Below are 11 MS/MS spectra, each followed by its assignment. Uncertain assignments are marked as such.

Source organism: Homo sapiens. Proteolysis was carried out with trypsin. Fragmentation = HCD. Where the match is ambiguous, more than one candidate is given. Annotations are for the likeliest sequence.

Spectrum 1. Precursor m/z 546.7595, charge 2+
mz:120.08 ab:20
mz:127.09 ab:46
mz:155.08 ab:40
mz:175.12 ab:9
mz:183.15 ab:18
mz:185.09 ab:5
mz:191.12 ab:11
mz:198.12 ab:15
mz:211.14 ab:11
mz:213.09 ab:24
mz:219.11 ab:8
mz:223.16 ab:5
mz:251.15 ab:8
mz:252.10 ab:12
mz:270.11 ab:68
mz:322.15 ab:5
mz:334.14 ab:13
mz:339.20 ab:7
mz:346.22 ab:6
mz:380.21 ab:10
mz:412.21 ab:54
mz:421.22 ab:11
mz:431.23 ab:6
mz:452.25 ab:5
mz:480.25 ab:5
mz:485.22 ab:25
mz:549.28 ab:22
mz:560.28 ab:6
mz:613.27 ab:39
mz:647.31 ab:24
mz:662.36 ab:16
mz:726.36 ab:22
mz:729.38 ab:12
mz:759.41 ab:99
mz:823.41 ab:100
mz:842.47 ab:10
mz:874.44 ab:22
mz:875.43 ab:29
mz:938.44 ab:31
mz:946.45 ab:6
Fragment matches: 823.41: y6, 759.41: y6-CH4SO, 270.11: b3, 412.21: y6²⁺, 127.09: a2, 155.08: b2, 613.27: y4, 938.44: y7, 485.22: y3, 213.09: internal PD, 549.28: y4-CH4SO, 726.36: y5, 874.44: y7-CH4SO, 183.15: internal PL-CO, 662.36: y5-CH4SO, 252.10: b3-H2O, 211.14: internal PL, 421.22: y3-CH4SO, 380.21: y6-CH4SO²⁺, 175.12: y1, 339.20: internal PLQ, 322.15: y2, 480.25: b5, 185.09: internal PD-CO
Assignment: GPDPLQYM(ox)R
Probability correct: 0.99

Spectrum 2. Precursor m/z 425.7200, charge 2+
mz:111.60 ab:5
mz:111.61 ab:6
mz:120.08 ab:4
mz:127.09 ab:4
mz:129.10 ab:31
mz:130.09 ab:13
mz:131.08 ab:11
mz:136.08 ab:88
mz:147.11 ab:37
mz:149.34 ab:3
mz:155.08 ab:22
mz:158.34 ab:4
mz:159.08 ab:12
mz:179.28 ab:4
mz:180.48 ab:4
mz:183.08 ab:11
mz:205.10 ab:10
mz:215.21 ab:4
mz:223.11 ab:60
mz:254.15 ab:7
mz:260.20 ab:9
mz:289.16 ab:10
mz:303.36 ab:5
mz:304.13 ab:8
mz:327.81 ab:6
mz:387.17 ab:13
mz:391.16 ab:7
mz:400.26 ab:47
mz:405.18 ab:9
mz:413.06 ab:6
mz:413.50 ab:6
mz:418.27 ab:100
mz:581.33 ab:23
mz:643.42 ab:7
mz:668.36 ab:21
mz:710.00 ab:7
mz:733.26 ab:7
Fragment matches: 418.27: y4, 136.08: immonium Y, 400.26: y4-H2O, 147.11: y1, 129.10: y1-H2O, 581.33: y5, 155.08: a2, 668.36: y6, 130.09: y1-NH3, 159.08: internal AS, 131.08: internal AS-CO, 183.08: b2, 260.20: y2
Assignment: (pyro)-QASYGTIK
Probability correct: 0.99

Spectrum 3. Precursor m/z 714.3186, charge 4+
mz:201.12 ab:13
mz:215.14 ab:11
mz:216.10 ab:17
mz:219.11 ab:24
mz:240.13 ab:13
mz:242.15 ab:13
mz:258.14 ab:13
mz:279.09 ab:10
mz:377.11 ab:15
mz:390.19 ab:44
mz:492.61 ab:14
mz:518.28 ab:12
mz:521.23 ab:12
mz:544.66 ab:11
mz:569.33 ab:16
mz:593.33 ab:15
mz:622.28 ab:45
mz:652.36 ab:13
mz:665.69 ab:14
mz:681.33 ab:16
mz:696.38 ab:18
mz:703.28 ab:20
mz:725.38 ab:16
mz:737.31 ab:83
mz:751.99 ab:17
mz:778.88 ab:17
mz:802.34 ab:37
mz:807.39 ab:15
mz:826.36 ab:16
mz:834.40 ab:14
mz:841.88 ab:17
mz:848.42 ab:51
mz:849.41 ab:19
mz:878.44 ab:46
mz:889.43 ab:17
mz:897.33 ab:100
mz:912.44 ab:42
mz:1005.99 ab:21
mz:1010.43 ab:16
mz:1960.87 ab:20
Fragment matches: 897.33: y7, 737.31: y6, 622.28: y5, 390.19: y3, 219.11: b2, 1010.43: y8, 377.11: internal C(cam)DT, 258.14: y2-H2O, 521.23: y4
Assignment: FAGNYDLVYLHC(cam)EVYLC(cam)DTMNEK
Probability correct: 0.90

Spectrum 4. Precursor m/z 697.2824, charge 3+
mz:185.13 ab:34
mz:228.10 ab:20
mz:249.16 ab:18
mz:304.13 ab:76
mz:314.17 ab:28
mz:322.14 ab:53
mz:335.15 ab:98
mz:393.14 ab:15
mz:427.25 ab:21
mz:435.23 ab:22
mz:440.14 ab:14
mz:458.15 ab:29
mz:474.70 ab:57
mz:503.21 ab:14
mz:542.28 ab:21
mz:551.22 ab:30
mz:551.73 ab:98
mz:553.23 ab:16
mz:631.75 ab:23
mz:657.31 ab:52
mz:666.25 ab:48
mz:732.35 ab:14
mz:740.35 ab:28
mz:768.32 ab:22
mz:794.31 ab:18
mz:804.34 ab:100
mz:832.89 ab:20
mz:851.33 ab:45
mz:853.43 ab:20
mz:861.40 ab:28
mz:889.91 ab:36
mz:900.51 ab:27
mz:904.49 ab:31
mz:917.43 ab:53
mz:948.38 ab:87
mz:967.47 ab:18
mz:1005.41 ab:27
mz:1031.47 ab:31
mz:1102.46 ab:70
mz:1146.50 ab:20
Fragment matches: 335.15: y2, 551.73: y10²⁺, 948.38: y8, 304.13: b3-H2O, 1102.46: y10, 474.70: y8²⁺, 322.14: b3, 666.25: y5, 851.33: y7, 551.22: y4, 1005.41: y9, 631.75: y11²⁺, 435.23: b4, 794.31: y6, 503.21: y9²⁺
Assignment: GTYLYN(deam)DC(cam)PGPGQDTDC(cam)R
Probability correct: 0.65
Alternative assignments: GTYLYNDC(cam)PGPGQDTDC(cam)R via the M+1 peak (0.35)
A deamidated peptide is hard to tell from a heavier isotope of the unmodified one.

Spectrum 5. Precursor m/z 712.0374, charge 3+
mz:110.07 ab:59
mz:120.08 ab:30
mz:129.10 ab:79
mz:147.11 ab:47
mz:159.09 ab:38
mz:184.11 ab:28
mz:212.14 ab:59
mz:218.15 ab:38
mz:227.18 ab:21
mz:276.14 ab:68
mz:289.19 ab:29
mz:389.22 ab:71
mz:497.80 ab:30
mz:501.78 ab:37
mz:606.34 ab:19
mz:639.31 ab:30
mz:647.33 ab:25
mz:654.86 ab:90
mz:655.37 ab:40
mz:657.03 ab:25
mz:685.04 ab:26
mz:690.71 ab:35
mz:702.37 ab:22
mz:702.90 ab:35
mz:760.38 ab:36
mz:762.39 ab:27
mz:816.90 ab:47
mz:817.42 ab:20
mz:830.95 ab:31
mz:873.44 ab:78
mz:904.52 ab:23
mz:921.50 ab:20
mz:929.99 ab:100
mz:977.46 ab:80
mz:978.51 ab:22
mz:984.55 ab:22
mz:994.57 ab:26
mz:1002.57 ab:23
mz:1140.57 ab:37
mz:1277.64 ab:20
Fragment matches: 929.99: y16²⁺, 977.46: y9, 129.10: y1-H2O, 873.44: y15²⁺, 389.22: b3, 276.14: b2, 110.07: immonium H, 212.14: b2-CH4SO, 816.90: y14²⁺, 147.11: y1, 159.09: immonium W, 218.15: y2, 497.80: b8²⁺, 289.19: y3, 994.57: b8, 227.18: internal LI
Assignment: M(ox)KLIILEHYSQASEWAAK
Probability correct: 0.99

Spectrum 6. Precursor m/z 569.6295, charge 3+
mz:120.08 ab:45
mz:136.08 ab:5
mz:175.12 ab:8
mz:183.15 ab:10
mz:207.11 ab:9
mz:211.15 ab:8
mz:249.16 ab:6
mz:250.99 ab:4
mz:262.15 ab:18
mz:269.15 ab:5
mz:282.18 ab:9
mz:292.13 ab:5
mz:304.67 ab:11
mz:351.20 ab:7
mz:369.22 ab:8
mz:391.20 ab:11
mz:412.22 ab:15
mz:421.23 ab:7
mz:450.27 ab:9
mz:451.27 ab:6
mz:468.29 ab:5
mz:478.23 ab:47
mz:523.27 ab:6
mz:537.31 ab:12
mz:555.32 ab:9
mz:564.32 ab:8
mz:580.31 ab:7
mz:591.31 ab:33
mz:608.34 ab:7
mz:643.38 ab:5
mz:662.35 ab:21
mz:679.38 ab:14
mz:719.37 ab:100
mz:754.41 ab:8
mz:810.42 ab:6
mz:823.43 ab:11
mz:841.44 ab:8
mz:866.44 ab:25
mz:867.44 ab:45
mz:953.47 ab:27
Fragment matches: 719.37: y7, 478.23: y4, 120.08: immonium F, 591.31: y5, 953.47: y9, 866.44: y8, 662.35: y6, 262.15: y2, 537.31: b6-H2O, 823.43: b9-H2O, 391.20: y3, 183.15: a2, 282.18: b3, 555.32: b6, 450.27: b5-H2O, 211.15: b2, 841.44: b9, 175.12: y1, 754.41: b8, 369.22: b4, 351.20: b4-H2O, 608.34: b7-H2O, 468.29: b5, 292.13: internal SFG
Assignment: PLASVSAQSFGALSESR
Probability correct: 0.99

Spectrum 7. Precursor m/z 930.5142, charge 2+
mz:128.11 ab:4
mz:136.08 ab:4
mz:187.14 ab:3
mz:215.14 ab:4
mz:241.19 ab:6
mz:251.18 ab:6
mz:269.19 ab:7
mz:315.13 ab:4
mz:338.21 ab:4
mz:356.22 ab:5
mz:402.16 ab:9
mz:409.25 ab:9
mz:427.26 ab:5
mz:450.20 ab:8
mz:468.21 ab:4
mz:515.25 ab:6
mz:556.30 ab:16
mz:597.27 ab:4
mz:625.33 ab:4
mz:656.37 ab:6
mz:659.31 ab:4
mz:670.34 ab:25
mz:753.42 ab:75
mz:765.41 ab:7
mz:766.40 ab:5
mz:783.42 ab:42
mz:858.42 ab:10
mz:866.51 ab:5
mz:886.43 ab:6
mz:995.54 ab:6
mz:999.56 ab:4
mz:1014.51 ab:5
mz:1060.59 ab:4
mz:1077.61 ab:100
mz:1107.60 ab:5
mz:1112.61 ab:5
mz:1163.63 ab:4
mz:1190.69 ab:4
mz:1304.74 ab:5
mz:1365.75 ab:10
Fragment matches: 1077.61: y12, 753.42: y9, 783.42: b7, 670.34: b6, 556.30: b5, 402.16: internal SAEN, 409.25: b4-H2O, 765.41: b7-H2O, 269.19: b2, 241.19: a2, 656.37: y8, 251.18: b2-H2O, 866.51: y10, 1107.60: b10, 766.40: b7-NH3, 356.22: b3, 427.26: b4, 1304.74: y14, 1060.59: y12-NH3, 315.13: internal AEN, 1190.69: y13, 338.21: b3-H2O, 128.11: a1
Assignment: (ac)-ILSAENIPNLPPGGGLAGK
Probability correct: 0.99

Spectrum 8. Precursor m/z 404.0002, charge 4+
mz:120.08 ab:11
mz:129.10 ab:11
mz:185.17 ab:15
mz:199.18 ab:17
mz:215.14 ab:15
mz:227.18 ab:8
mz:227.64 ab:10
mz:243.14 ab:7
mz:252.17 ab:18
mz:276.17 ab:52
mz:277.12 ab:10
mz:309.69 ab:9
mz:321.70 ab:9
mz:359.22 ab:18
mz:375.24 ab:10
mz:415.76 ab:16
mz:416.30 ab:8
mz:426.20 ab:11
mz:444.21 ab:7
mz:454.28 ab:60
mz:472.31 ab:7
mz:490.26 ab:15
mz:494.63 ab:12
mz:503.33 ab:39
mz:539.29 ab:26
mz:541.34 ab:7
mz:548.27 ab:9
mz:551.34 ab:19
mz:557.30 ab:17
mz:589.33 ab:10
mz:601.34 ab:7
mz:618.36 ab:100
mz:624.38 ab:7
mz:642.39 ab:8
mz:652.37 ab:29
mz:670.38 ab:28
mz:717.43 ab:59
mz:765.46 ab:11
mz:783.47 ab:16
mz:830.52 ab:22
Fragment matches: 618.36: y5, 717.43: y6, 503.33: y4, 652.37: b6-H2O, 670.38: b6, 539.29: b5-H2O, 830.52: y7, 359.22: y6²⁺, 252.17: y4²⁺, 199.18: internal LI-CO, 557.30: b5, 415.76: y7²⁺, 783.47: b7, 215.14: a2, 129.10: y1-H2O, 765.46: b7-H2O, 309.69: y5²⁺, 227.18: internal LI, 416.30: y3, 642.39: a6, 601.34: y5-NH3, 243.14: b2, 472.31: y8²⁺, 444.21: internal EDKA
Assignment: IEDKALILVDSLRK
Probability correct: 0.99

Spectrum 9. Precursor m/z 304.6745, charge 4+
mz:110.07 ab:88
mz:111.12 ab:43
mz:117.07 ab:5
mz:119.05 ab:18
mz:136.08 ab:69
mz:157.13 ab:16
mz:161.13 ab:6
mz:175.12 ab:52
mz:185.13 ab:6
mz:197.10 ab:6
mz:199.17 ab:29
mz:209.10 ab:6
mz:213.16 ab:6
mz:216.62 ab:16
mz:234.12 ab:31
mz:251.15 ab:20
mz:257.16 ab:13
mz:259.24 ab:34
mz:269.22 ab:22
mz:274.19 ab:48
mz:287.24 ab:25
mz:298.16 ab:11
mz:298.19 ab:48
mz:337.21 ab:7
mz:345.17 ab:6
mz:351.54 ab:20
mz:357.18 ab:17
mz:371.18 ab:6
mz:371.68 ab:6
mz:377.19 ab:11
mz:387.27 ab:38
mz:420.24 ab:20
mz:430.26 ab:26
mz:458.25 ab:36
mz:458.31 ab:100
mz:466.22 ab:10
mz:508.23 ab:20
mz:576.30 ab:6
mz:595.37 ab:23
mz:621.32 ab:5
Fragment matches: 458.31: y4, 110.07: immonium H, 136.08: immonium Y, 175.12: y1, 274.19: y2, 298.19: y5²⁺, 387.27: y3, 458.25: internal RGML, 595.37: y5, 351.54: y9³⁺, 251.15: internal LH, 508.23: b4, 157.13: internal AL-CO, 257.16: y2-NH3, 377.19: b3, 185.13: internal AL, 345.17: internal RGM, 209.10: internal HA, 371.18: b6-NH3²⁺, 621.32: b5
Assignment: YRGMLHALVR
Probability correct: 0.99

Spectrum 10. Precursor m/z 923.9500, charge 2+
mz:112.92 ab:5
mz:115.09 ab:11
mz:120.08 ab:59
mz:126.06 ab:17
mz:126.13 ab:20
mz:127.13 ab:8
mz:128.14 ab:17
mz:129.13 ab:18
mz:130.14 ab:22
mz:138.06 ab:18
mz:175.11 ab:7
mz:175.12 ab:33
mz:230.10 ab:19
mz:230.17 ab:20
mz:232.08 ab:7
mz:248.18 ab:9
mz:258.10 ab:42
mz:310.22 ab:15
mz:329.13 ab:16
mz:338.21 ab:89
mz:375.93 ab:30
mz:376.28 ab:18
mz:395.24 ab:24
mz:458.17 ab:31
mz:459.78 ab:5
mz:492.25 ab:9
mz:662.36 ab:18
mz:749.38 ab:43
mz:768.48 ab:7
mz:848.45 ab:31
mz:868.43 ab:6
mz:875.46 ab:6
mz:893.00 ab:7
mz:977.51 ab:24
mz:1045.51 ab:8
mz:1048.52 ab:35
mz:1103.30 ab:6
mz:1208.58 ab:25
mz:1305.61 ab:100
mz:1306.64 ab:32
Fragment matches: 1305.61: y12, 338.21: b3, 120.08: immonium F, 749.38: y7, 1048.52: y10, 175.12: y1, 458.17: internal PC(cam)AE, 848.45: y8, 977.51: y9, 662.36: y6, 329.13: internal PC(cam)A, 310.22: a3, 492.25: y4, 868.43: y16²⁺
Assignment: (pyro)-QLLGFPC(cam)AEVSGLSTER
Probability correct: 0.99

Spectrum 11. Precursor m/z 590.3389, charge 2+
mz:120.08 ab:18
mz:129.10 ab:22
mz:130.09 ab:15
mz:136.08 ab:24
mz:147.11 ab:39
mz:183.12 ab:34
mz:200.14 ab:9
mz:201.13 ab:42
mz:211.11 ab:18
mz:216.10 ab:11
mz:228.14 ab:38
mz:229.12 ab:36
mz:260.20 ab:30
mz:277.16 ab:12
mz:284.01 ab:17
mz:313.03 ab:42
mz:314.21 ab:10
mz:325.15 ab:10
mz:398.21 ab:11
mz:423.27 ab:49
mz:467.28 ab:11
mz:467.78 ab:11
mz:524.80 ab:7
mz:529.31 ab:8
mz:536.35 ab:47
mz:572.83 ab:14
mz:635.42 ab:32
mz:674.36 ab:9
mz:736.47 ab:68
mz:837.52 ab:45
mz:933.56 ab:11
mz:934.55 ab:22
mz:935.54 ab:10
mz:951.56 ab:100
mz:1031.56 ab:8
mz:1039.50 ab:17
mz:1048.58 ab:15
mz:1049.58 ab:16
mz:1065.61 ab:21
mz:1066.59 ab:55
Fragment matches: 951.56: y8, 736.47: y6, 423.27: y3, 536.35: y4, 837.52: y7, 201.13: internal TV, 147.11: y1, 228.14: b2, 183.12: internal TV-H2O, 635.42: y5, 260.20: y2, 136.08: immonium Y, 129.10: y1-H2O, 1065.61: y9, 211.11: b2-NH3, 1049.58: y9-NH3 13C, 130.09: y1-NH3, 1048.58: y9-NH3, 277.16: internal LY, 467.28: y8-H2O²⁺, 216.10: internal NT, 933.56: y8-H2O, 314.21: internal TVL, 325.15: b3-NH3, 200.14: a2, 524.80: y9-NH3²⁺
Assignment: LNNTTVLYLK via the M+1 peak
Probability correct: 0.60
Alternative assignments: LN(deam)NTTVLYLK (0.30)
A deamidated peptide is hard to tell from a heavier isotope of the unmodified one.